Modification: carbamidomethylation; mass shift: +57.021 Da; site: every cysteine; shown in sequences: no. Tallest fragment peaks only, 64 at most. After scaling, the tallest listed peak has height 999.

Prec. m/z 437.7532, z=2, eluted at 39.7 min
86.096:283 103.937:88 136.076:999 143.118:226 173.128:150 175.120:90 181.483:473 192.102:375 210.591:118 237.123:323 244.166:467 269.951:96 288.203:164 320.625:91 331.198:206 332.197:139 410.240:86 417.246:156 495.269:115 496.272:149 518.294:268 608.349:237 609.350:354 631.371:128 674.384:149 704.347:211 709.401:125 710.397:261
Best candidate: DKITELR (confidence 99%)
Elemental formula: C37H67N11O13
Mass error: -0.2 ppm
Explained intensity: 15%
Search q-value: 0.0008
Protein's organism: Homo sapiens
Precursor neutral mass: 873.492 Da
Stretches of unproven order: D1-I3
Ions assigned:
m/z 86.096: immonium L/I
m/z 518.294: y4+
m/z 288.203: y2+
m/z 417.246: y3+
m/z 175.120: y1+

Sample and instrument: The sample was sourced from Homo sapiens. Conditions of this sample: strain: HEK293T; material: cells; genotype: overexpression of FLAG-tagged LARS; extract: anti-FLAG affinity purification, in-gel digest of LARS band. The digesting enzyme was trypsin. Measured on Orbitrap Eclipse.